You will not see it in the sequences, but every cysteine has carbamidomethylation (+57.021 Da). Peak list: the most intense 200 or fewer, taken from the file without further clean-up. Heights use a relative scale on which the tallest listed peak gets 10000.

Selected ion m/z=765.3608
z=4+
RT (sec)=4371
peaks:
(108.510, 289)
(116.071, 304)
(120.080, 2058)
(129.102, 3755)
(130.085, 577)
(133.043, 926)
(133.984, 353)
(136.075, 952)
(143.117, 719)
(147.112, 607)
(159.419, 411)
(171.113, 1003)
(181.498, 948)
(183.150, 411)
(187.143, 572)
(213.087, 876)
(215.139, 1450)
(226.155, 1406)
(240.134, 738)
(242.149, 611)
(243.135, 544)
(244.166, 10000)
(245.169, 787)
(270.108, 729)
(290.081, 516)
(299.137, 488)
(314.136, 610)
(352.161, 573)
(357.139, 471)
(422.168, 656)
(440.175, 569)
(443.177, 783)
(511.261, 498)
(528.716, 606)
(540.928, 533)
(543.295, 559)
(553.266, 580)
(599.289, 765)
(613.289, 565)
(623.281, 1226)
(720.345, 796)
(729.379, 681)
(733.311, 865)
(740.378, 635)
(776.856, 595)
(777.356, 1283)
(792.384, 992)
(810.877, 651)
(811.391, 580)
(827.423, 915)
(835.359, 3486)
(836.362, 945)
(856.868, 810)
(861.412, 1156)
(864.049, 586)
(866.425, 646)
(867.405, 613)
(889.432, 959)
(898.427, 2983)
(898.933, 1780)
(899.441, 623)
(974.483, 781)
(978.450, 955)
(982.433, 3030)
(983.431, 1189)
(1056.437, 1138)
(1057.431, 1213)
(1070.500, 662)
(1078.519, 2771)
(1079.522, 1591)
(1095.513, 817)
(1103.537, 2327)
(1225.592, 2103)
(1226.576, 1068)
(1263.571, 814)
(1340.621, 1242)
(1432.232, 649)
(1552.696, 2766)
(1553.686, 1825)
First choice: IEKPGGSASFECPDGSTIFPDHADALDPK [fairly confident]
Mods: only the fixed ones | Calculated monoisotopic mass: 3057.4026 Da | Error: +3.8 ppm | Matched intensity: 59% | Backbone bonds with an ion: 13 of 28 | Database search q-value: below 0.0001 | Protein match: SAG-related sequence SRS44 (SRS44, S8EZL1) | Protein positions: 1592-1620 | Organism: Toxoplasma gondii
Ion assignments: [(120.080, "imm(F)"), (129.102, "y1-H2O"), (130.085, "y1-NH3"), (133.043, "imm(C(cam))"), (147.112, "y1"), (213.087, "internal-PD"), (215.139, "a2"), (226.155, "y2-H2O"), (243.135, "b2"), (244.166, "y2"), (245.169, "y2 13C"), (270.108, "internal-PDG"), (290.081, "internal-EC"), (299.137, "internal-PGGS"), (357.139, "internal-PDGS"), (599.289, "y17³⁺"), (613.289, "y11²⁺"), (623.281, "b12-H2O²⁺"), (729.379, "y7"), (777.356, "b22³⁺"), (792.384, "y15²⁺"), (827.423, "b9"), (866.425, "y8"), (889.432, "y17-H2O²⁺"), (898.427, "y17²⁺"), (898.933, "y17²⁺ 13C"), (899.441, "y17²⁺ 13C2"), (974.483, "b10"), (978.450, "y18²⁺"), (982.433, "y28³⁺"), (1078.519, "y10"), (1079.522, "y10 13C"), (1103.537, "b11"), (1225.592, "y11"), (1263.571, "b12")]

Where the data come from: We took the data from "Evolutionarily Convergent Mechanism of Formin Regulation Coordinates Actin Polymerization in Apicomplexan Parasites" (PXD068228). Origin (species): Toxoplasma gondii ME49. Experimental condition: strain: ME49; extract: in-gel tryptic digest. Protein digestion was performed with trypsin. Which instrument? Orbitrap Eclipse.